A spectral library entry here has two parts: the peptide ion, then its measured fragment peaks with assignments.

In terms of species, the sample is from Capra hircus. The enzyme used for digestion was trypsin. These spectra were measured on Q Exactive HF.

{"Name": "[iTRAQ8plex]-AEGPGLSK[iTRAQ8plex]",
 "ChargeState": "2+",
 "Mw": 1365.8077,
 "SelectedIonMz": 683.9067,
 "MZ": [127.087, 129.102, 139.087, 141.091, 141.104, 143.104, 145.101, 147.109, 149.116, 155.082, 157.097, 159.104, 163.111, 165.118, 171.236, 190.152, 201.182, 203.184, 205.190, 212.104, 219.192, 221.195, 223.201, 268.166, 297.192, 302.155, 304.224, 305.209, 320.165, 323.135, 348.249, 355.197, 376.246, 408.226, 436.219, 451.314, 477.292, 501.302, 505.290, 538.346, 558.324, 562.311, 626.332, 644.342, 651.429, 708.451, 716.386, 801.473, 805.509, 829.466, 862.526, 898.487, 916.494, 934.508, 991.571, 1044.600, 1062.607, 1146.612, 1148.629, 1202.689, 1206.692, 1208.702, 1224.698, 1226.724],
 "ab": [5, 4, 12, 20, 10, 13, 31, 39, 11, 8, 9, 11, 13, 7, 4, 5, 85, 58, 32, 6, 41, 28, 18, 5, 9, 5, 15, 27, 7, 10, 15, 5, 100, 5, 5, 30, 21, 6, 58, 33, 7, 35, 5, 5, 6, 7, 35, 22, 23, 16, 34, 7, 9, 6, 10, 10, 53, 4, 5, 7, 12, 5, 10, 6],
 "label": ["", "", "", "", "", "", "", "", "", "", "", "", "", "", "", "", "", "", "", "", "", "", "", "int PGL", "", "", "", "intact tag", "", "", "a1", "int PGLS", "b1", "", "", "y1", "a2", "", "b2", "y2", "", "b3", "", "", "y3", "y4", "b5", "a6", "y5", "b6", "y6", "b7-H2O", "b7", "", "y7", "", "", "", "", "", "", "", "", ""]}
Est. probability: 99%

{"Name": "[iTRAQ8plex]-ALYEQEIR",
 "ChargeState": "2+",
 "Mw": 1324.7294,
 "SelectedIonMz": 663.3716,
 "MZ": [101.071, 102.056, 110.072, 112.087, 136.076, 139.087, 141.093, 143.103, 145.101, 147.109, 156.113, 158.092, 159.104, 163.112, 175.119, 185.129, 201.179, 203.184, 205.191, 219.191, 221.195, 232.140, 234.149, 240.099, 258.108, 271.147, 271.177, 277.158, 288.203, 293.113, 304.224, 305.208, 333.166, 348.191, 348.248, 376.246, 382.210, 387.151, 417.247, 421.174, 461.336, 477.224, 489.327, 545.305, 550.213, 652.392, 674.345, 781.436, 820.393, 837.409, 847.395, 909.483, 950.496, 960.476, 1004.504, 1021.532, 1038.541, 1107.541, 1161.618, 1165.606, 1177.611, 1179.623, 1183.637, 1185.631],
 "ab": [10, 8, 9, 9, 21, 3, 6, 8, 16, 8, 7, 15, 5, 11, 59, 4, 34, 14, 5, 12, 5, 3, 5, 10, 13, 7, 10, 4, 48, 10, 7, 7, 5, 5, 4, 47, 3, 8, 4, 7, 6, 4, 25, 24, 5, 9, 9, 15, 5, 21, 4, 6, 27, 5, 4, 100, 8, 15, 3, 10, 4, 11, 33, 5],
 "label": ["imm(Q)", "imm(E)", "", "imm(R-NH3)", "imm(Y)", "", "", "", "", "", "", "y1-NH3", "", "", "y1", "", "", "", "", "", "", "", "", "int EQ-H2O", "int EQ", "", "y2-NH3", "", "y2", "int YE", "", "", "", "", "", "b1", "", "int EQE", "y3", "int YEQ", "a2", "", "b2", "y4", "int YEQE", "b3", "y5", "b4", "y6-NH3", "y6", "", "b5", "y7", "", "", "b6-NH3", "b6", "", "", "", "", "", "", ""]}
Est. probability: 99%

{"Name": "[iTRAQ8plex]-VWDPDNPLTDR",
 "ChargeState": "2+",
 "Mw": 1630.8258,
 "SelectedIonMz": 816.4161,
 "MZ": [101.071, 102.055, 110.071, 112.087, 136.076, 139.087, 141.091, 141.104, 143.107, 145.101, 147.109, 149.117, 157.097, 158.093, 159.091, 159.104, 163.112, 165.118, 171.077, 175.119, 185.092, 199.107, 201.182, 203.184, 205.191, 211.144, 213.087, 216.099, 219.193, 221.194, 223.201, 227.102, 227.415, 304.226, 305.208, 327.129, 374.166, 376.291, 404.277, 420.236, 427.220, 477.256, 494.286, 509.270, 577.323, 584.304, 590.352, 601.333, 605.316, 697.360, 698.348, 705.383, 715.373, 813.374, 831.404, 883.426, 909.435, 917.466, 927.452, 1031.513, 1042.483, 1162.520, 1228.556, 1327.620],
 "ab": [10, 4, 5, 3, 11, 10, 11, 5, 5, 15, 21, 7, 5, 4, 3, 5, 6, 4, 3, 44, 5, 6, 26, 16, 10, 3, 4, 4, 11, 8, 5, 6, 6, 9, 20, 11, 3, 6, 39, 23, 4, 9, 10, 3, 9, 6, 3, 15, 36, 3, 8, 19, 54, 4, 4, 4, 6, 4, 100, 5, 6, 4, 13, 12],
 "label": ["", "", "", "imm(R-NH3)", "", "", "", "", "", "", "", "", "", "y1-NH3", "imm(W)", "", "", "", "", "y1", "int DP-CO", "", "", "", "", "int PL", "int DP", "", "", "", "", "", "", "", "", "int PDN", "y3-NH3", "a1", "b1", "", "int PLTD", "", "", "", "", "y5-NH3", "b2", "y5", "", "y6-H2O", "y6-NH3", "b3", "y6", "y7-NH3", "", "", "y8-H2O", "b5", "y8", "b6", "y9", "", "y10", ""]}
Est. probability: 99%

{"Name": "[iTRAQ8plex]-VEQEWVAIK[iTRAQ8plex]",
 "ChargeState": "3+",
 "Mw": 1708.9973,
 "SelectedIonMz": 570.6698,
 "MZ": [101.071, 102.055, 110.071, 129.102, 130.065, 132.081, 136.076, 136.088, 139.087, 141.092, 143.104, 145.100, 147.109, 149.117, 153.108, 157.134, 159.091, 163.112, 169.097, 175.119, 181.618, 187.088, 201.181, 203.184, 205.190, 219.192, 221.195, 223.201, 227.423, 240.098, 258.109, 258.162, 267.165, 286.105, 305.208, 323.218, 371.158, 374.231, 392.240, 404.278, 418.293, 420.236, 450.313, 451.314, 508.339, 532.329, 533.320, 550.346, 560.327, 564.399, 633.384, 635.437, 661.379, 734.512, 762.406, 789.418, 790.420, 835.445, 845.427, 847.444, 863.435, 946.506, 948.501, 976.507],
 "ab": [10, 17, 20, 6, 30, 6, 69, 5, 6, 11, 4, 12, 19, 7, 6, 11, 100, 4, 4, 5, 5, 5, 23, 20, 11, 20, 15, 7, 11, 6, 6, 4, 4, 4, 18, 5, 4, 16, 32, 35, 5, 5, 4, 52, 4, 5, 30, 4, 12, 19, 5, 22, 29, 4, 23, 4, 62, 4, 11, 7, 8, 5, 7, 13],
 "label": ["imm(Q)", "imm(E)", "", "", "", "", "", "", "", "", "", "", "", "", "", "", "imm(W)", "", "", "", "", "", "", "", "", "", "", "", "", "", "", "", "", "", "", "", "", "", "", "b1", "", "", "", "y1", "", "", "b2", "", "", "y2", "a3", "y3", "b3", "", "", "", "b4", "", "", "", "", "", "a5", "b5"]}
Est. probability: 99%

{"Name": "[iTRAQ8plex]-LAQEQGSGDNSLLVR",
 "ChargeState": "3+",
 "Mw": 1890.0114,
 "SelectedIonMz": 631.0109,
 "MZ": [101.071, 102.055, 104.053, 110.071, 129.066, 136.075, 139.087, 141.091, 141.104, 143.108, 145.061, 145.101, 147.109, 149.117, 153.107, 158.093, 159.105, 163.112, 175.119, 183.077, 200.104, 201.182, 203.184, 205.188, 213.087, 219.192, 221.194, 223.202, 240.099, 241.082, 245.169, 258.110, 274.188, 297.157, 304.223, 305.208, 323.221, 376.247, 387.272, 390.298, 418.293, 451.315, 461.331, 489.330, 500.355, 506.355, 508.338, 560.366, 565.355, 587.389, 589.392, 612.850, 617.390, 621.417, 677.373, 701.431, 746.431, 750.459, 873.478, 960.504, 999.524, 1017.538, 1046.626, 1128.588],
 "ab": [64, 37, 9, 41, 19, 16, 11, 19, 9, 9, 7, 22, 34, 11, 14, 8, 8, 12, 46, 7, 12, 38, 27, 13, 8, 27, 20, 9, 17, 16, 10, 8, 15, 9, 9, 36, 12, 9, 18, 11, 100, 19, 8, 64, 11, 11, 20, 8, 6, 12, 6, 7, 43, 14, 11, 28, 17, 12, 19, 15, 7, 31, 13, 7],
 "label": ["imm(Q)", "imm(E)", "", "", "", "", "", "", "", "", "", "", "", "", "", "y1-NH3", "", "", "y1", "", "", "", "", "", "", "", "", "", "", "", "", "", "y2", "", "", "", "", "", "y3", "a1", "b1", "", "a2", "b2", "y4", "", "", "", "", "y5", "a3", "", "b3", "", "", "y6", "b4", "", "y8", "y9", "y10-H2O", "y10", "", ""]}
Est. probability: 99%